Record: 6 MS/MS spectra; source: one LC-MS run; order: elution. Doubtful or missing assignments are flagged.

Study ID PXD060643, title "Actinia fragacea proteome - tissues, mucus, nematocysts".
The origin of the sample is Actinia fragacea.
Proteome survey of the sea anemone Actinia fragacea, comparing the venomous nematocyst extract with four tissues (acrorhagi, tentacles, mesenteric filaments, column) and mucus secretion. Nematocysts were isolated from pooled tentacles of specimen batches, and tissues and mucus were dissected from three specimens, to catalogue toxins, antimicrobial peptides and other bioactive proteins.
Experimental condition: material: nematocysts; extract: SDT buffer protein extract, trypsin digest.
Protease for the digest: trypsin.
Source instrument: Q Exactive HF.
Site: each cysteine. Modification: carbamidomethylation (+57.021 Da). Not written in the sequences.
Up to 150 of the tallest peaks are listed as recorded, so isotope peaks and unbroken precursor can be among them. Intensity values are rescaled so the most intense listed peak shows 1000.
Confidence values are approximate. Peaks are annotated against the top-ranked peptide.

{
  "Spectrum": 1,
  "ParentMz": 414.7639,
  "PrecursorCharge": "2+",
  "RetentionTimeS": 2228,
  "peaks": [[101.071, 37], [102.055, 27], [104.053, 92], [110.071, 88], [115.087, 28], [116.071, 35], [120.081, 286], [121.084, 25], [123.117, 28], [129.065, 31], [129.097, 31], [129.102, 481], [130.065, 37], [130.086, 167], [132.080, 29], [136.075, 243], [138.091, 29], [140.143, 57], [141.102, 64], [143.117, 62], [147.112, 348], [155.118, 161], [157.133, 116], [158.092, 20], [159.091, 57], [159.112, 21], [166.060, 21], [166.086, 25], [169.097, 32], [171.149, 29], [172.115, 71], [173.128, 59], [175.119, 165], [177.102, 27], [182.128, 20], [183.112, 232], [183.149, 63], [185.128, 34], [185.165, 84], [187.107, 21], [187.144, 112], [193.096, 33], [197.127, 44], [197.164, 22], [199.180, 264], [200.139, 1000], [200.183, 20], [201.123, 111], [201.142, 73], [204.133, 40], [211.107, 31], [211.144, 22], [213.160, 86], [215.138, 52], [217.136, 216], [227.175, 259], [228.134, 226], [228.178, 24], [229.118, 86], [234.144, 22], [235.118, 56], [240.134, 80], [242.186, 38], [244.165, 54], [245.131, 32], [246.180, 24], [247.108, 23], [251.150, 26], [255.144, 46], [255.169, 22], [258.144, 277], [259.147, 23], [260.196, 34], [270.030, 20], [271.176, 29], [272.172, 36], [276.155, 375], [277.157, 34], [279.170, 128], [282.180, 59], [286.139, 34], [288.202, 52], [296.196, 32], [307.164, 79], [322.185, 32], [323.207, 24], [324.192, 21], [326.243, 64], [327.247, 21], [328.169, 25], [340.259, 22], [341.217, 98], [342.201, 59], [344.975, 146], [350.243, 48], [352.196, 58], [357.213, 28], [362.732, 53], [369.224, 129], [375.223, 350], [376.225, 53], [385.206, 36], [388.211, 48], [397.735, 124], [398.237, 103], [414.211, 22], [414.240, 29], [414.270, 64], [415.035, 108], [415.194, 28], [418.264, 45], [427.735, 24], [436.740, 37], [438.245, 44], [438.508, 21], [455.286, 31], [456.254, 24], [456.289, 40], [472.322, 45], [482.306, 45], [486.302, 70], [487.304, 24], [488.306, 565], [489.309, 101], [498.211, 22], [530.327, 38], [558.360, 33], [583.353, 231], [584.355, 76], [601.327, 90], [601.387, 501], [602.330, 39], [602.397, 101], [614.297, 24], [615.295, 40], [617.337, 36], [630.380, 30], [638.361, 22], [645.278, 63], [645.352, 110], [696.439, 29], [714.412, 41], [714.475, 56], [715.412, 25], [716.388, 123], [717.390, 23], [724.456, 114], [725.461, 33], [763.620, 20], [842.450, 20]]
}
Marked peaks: 147.112 y1, 276.155 y2, 375.223 y3, 488.306 y4, 601.387 y5, 714.475 y6, 228.134 b2, 341.217 b3, 129.102 y1-H2O, 130.086 y1-NH3, 258.144 y2-H2O, 357.213 y3-H2O, 211.107 b2-NH3, 323.207 b3-H2O, 324.192 b3-NH3, 200.139 a2, 326.243 internal-ILV, 340.259 internal-LIL, 342.201 internal-LVE, 455.286 internal-ILVE, 102.055 immonium E, 201.142 a2 13C, 259.147 y2-H2O 13C, 277.157 y2 13C, 327.247 internal-ILV 13C, 376.225 y3 13C, 489.309 y4 13C
Ranked matches:
#1 NLILVEK, 95%
Molecular formula: C38H69N9O11; Precursor mass error: +1.9 ppm; Share of listed intensity explained: 40%; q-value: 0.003

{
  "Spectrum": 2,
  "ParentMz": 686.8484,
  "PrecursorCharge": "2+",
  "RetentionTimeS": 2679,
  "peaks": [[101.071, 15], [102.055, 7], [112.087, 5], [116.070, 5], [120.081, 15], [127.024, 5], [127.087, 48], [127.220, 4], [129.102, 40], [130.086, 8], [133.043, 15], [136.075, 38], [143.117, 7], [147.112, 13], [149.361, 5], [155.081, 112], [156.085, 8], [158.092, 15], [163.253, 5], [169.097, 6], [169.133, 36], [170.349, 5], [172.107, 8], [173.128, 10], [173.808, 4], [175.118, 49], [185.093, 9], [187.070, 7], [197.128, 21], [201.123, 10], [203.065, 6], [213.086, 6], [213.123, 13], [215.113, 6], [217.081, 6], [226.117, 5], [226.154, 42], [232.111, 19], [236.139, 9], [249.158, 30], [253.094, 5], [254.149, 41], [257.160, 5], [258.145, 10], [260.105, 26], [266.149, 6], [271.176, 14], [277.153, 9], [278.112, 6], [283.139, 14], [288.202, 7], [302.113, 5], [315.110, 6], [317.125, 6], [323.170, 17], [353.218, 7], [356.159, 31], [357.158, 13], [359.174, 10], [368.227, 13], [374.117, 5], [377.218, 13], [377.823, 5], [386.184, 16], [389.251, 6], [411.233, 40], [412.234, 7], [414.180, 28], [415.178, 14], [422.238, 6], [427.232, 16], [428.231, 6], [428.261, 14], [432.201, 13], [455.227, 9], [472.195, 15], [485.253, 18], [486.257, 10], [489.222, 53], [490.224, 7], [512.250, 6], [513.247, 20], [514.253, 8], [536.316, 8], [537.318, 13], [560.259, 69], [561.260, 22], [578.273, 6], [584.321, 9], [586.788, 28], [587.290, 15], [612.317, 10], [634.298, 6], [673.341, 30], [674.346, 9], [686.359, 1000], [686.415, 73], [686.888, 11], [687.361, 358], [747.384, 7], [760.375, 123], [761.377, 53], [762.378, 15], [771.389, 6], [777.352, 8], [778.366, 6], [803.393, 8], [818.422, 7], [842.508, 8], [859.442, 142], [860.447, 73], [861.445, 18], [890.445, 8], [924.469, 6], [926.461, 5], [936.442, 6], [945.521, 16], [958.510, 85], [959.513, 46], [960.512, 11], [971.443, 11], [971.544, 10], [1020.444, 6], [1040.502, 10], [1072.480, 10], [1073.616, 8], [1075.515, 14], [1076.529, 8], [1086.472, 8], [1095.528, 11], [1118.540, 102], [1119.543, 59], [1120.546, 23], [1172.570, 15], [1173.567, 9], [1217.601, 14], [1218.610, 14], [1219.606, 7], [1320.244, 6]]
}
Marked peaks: 175.118 y1, 432.201 y3, 489.222 y4, 560.259 y5, 673.341 y6, 760.375 y7, 859.442 y8, 958.510 y9, 1118.540 y10, 1217.601 y11, 155.081 b2, 254.149 b3, 414.180 b4, 513.247 b5, 612.317 b6, 158.092 y1-NH3, 415.178 y3-NH3, 472.195 y4-NH3, 236.139 b3-H2O, 127.087 a2, 226.154 a3, 386.184 a4, 485.253 a5, 584.321 a6, 169.133 internal-PV-CO, 173.128 internal-SI-CO, 197.128 internal-PV, 201.123 internal-SI, 226.117 internal-AGP, 232.111 internal-VC-CO, 260.105 internal-VC, 315.110 internal-GPC, 357.158 internal-PVC, 359.174 internal-VCV, 112.087 immonium R-NH3, 133.043 immonium C(cam), 156.085 b2 13C, 486.257 a5 13C, 490.224 y4 13C, 514.253 b5 13C, 561.260 y5 13C, 674.346 y6 13C, 761.377 y7 13C, 762.378 y7 13C2, 860.447 y8 13C, 861.445 y8 13C2, 959.513 y9 13C, 960.512 y9 13C2, 1119.543 y10 13C, 1120.546 y10 13C2, 1218.610 y11 13C, 1219.606 y11 13C2
Ranked matches:
#1 GPVCVVSIAGPCR via the M+1 peak, 90%
Molecular formula: C57H98N18O17S2; Share of listed intensity explained: 42%

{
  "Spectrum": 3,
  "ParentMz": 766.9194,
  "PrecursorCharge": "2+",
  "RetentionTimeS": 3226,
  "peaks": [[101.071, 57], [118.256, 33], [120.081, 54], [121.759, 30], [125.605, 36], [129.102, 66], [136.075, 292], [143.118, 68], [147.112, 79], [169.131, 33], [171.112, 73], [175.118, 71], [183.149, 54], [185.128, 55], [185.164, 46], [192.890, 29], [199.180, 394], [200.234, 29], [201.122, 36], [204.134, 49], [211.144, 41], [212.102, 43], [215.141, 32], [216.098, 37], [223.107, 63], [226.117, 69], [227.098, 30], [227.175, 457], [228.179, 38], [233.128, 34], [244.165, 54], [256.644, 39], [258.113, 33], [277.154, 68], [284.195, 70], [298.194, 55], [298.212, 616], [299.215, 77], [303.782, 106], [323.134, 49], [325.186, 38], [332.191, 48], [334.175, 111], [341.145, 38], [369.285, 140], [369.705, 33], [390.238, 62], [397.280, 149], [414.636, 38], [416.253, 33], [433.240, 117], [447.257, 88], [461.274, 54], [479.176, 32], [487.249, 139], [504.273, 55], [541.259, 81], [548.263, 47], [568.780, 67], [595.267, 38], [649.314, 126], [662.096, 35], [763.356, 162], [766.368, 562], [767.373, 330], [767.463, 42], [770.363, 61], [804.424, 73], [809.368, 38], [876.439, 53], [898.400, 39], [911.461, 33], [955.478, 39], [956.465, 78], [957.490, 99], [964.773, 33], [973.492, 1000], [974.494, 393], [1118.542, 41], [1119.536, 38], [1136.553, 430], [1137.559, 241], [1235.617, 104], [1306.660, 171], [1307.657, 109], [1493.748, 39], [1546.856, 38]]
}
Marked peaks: none made
Ranked matches: unidentified

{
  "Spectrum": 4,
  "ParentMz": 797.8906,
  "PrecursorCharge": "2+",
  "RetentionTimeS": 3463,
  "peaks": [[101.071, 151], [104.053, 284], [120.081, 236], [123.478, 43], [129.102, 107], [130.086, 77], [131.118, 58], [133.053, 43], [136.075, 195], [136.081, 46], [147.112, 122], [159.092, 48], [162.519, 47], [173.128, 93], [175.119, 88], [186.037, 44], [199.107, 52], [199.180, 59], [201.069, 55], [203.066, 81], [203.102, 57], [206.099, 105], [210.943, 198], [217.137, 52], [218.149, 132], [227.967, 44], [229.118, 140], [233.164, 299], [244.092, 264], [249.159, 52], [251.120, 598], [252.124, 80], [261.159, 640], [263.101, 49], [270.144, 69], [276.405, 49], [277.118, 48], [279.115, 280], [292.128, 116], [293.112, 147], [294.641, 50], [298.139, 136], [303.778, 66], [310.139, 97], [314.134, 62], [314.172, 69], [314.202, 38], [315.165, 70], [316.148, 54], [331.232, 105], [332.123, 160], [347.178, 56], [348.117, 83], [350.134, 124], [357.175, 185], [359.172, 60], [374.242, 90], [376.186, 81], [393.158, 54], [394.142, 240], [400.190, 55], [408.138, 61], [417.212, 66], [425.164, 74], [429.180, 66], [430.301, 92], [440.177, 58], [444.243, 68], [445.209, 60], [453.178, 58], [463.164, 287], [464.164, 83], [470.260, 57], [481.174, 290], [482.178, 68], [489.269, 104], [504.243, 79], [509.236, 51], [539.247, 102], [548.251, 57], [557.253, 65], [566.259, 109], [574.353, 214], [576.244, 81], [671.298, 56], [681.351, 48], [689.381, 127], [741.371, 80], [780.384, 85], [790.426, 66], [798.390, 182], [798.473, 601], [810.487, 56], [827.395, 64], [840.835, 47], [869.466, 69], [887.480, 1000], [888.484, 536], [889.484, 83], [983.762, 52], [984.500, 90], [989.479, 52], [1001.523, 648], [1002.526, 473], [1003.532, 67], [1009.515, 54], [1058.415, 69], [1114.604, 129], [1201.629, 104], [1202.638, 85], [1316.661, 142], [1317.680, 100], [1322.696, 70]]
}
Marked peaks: none made
Ranked matches: no reliable match

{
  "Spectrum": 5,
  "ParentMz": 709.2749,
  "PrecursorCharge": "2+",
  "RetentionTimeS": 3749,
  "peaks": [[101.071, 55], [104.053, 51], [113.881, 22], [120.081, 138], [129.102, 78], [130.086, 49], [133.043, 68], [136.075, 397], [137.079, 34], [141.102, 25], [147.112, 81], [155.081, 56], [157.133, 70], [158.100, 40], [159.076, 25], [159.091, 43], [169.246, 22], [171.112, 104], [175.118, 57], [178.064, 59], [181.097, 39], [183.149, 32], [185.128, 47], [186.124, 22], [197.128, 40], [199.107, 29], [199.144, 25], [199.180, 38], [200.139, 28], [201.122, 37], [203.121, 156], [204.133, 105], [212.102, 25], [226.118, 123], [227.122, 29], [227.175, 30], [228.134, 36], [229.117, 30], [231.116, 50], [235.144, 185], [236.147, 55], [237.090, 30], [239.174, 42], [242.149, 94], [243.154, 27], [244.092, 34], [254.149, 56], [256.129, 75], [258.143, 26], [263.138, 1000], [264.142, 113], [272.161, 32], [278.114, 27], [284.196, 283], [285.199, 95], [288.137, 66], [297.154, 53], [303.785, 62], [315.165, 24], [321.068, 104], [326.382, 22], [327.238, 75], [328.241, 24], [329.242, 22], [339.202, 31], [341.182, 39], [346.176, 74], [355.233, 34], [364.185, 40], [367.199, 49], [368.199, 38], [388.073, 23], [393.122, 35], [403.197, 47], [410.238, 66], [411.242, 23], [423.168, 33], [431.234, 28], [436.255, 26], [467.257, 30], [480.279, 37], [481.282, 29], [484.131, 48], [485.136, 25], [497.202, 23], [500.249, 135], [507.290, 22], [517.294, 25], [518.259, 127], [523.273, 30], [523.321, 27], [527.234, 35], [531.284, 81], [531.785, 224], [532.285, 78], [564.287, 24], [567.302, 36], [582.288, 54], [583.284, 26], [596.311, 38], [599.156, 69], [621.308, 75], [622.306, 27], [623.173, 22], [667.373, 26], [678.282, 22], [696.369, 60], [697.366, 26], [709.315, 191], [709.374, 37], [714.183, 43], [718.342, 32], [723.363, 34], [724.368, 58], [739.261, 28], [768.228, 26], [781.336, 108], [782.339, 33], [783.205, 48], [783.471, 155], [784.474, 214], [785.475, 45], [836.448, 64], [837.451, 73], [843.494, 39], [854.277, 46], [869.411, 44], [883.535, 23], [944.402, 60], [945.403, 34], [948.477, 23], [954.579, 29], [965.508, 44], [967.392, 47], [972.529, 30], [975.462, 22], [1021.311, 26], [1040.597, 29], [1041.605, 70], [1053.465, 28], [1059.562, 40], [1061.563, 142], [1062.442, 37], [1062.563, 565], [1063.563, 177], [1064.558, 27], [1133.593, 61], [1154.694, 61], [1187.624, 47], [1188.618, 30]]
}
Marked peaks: none made
Ranked matches: none found
Seems to contain ions of: LGLAPQIQDLYGK (2+, m/z 708.40): 147.112 y1, 171.112 b2, 204.133 y2, 284.196 b3, 355.233 b4, 367.199 y3, 480.279 y4, 723.363 y6, 836.448 y7, 1061.563 y9

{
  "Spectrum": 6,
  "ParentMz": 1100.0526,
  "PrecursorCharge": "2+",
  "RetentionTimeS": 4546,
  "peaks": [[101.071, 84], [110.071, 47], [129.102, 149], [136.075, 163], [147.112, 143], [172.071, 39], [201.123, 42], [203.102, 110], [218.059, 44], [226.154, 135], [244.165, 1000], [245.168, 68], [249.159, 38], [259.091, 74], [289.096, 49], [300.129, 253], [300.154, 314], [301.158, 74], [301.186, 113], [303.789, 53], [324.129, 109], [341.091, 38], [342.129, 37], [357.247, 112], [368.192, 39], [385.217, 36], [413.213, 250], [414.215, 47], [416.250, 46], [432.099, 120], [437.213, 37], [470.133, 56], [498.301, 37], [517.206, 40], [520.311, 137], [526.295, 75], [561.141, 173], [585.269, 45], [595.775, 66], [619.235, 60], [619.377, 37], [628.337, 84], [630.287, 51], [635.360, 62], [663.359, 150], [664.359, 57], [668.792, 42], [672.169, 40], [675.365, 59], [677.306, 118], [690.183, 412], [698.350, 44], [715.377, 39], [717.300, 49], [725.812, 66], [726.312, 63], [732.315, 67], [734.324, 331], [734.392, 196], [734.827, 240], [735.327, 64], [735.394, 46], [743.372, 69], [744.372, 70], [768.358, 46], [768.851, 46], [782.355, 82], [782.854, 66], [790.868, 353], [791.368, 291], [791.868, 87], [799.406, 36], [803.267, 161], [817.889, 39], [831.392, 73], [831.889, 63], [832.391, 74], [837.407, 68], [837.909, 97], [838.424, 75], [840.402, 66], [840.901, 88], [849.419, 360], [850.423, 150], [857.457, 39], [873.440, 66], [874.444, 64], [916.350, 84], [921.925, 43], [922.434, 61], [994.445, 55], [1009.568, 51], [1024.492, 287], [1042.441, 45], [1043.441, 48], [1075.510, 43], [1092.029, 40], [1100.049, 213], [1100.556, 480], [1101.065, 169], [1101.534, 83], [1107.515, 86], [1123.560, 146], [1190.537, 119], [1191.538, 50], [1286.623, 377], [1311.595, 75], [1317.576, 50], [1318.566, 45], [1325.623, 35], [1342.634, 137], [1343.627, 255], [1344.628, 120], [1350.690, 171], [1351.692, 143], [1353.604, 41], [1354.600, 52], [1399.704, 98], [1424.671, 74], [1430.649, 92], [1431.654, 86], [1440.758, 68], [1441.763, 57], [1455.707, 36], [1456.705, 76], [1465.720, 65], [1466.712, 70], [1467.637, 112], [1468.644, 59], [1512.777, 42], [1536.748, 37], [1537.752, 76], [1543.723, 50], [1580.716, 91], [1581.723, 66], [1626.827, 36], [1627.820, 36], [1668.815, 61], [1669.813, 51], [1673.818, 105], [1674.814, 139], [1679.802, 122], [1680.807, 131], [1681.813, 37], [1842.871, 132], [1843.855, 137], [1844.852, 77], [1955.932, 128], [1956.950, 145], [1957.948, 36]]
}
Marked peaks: none made
Ranked matches: unidentified